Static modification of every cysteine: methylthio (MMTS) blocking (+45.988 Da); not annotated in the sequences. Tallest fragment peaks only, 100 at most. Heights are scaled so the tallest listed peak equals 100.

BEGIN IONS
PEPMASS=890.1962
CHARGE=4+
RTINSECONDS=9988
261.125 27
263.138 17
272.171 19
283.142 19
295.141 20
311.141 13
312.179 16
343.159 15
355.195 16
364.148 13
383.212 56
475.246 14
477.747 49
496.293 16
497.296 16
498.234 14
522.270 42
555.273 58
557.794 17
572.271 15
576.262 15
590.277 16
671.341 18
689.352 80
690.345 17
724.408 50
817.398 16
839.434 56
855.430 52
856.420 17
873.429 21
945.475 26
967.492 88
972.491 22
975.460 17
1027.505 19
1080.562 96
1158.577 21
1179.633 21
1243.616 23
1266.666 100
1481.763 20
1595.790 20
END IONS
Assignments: y2 at 312.179; y3 at 383.212; y4 at 496.293; y6 at 724.408; y7 at 839.434; y8 at 967.492; y9 at 1080.562; y10 at 1179.633; y11 at 1266.666; y13 at 1481.763; y14 at 1595.790; y16^2 at 945.475; b2 at 261.125; b5 at 590.277; b6 at 689.352; b8 at 873.429; b9 at 972.491; b12 at 1243.616; y8-18^2 at 475.246; b5-18 at 572.271; b6-18 at 671.341; b8-18 at 855.430; internal YV at 263.138; internal FF at 295.141; internal PSVA at 355.195; internal AEY at 364.148; internal PSVAAE at 555.273
Candidate: IM[Oxidation]ISEVPSVAAEYVYFFNNTSVIQDEVLAHR (confident, 99%)
PTMs: oxidation on M2; Chemical formula: C161H245N39O50S; Bonds covered: 18 of 30; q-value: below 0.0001; Measured neutral mass: 3556.756 Da; Order taken from the database: I1-M2, I3-E5, P7-S8, A10-E12, Y13-Y15, N19-T20, E26-V27, H30-R31

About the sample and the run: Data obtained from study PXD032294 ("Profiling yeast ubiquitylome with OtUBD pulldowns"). The sample originates from Saccharomyces cerevisiae. Sample details: material: whole cell lysate, affinity pulldown eluate; medium: YPD; time: mid-exponential phase. Digested with trypsin. Spectra were acquired on Q Exactive.